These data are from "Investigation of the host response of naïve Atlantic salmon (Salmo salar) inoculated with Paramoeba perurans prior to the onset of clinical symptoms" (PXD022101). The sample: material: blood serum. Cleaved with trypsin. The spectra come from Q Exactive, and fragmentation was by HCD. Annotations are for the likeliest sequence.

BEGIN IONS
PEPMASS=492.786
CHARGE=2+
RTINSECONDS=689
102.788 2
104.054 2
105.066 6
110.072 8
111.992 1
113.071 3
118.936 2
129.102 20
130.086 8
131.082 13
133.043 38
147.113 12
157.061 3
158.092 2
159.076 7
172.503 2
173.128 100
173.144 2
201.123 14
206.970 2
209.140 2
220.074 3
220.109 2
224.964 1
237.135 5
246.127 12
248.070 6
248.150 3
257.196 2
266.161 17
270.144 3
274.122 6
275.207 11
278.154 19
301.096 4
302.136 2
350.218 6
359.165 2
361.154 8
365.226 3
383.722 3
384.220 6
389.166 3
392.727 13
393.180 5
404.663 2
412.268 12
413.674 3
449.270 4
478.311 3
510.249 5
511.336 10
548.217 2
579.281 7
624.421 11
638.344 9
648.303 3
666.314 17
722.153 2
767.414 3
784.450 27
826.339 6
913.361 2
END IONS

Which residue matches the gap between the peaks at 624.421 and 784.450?
gap=160.029; residue=cysteine (C) with carbamidomethylation; residue mass=160.031

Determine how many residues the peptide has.
Number of residues: 8.

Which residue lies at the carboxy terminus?
Residue: lysine (K).

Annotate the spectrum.
147.113,y1 +K
275.207,y2 +K
412.268,y3 +H
511.336,y4 +V
624.421,y5 +I
784.450,y6 +C(cam)
392.727,y6^2
449.270,y7^2 +L
201.123,b2 +SL
361.154,b3 +C(cam)
129.102,y1-H2O
130.086,y1-NH3
257.196,y2-H2O
767.414,y6-NH3
384.220,y6-NH3^2
173.128,a2
209.140,internal VH-CO
237.135,internal VH
246.127,internal LC(cam)-CO
266.161,internal HK
274.122,internal LC(cam)
350.218,internal IVH
478.311,internal IVHK
510.249,internal C(cam)IVH
110.072,imm H
133.043,imm C(cam)

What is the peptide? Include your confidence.
1. SLC(cam)IVHKK	99%
Likely also present: ASC(cam)SSVDMK/2 at m/z 492.71, with b2 159.076, y2 278.154, y3 393.180, y5 579.281, y6 666.314, y7 826.339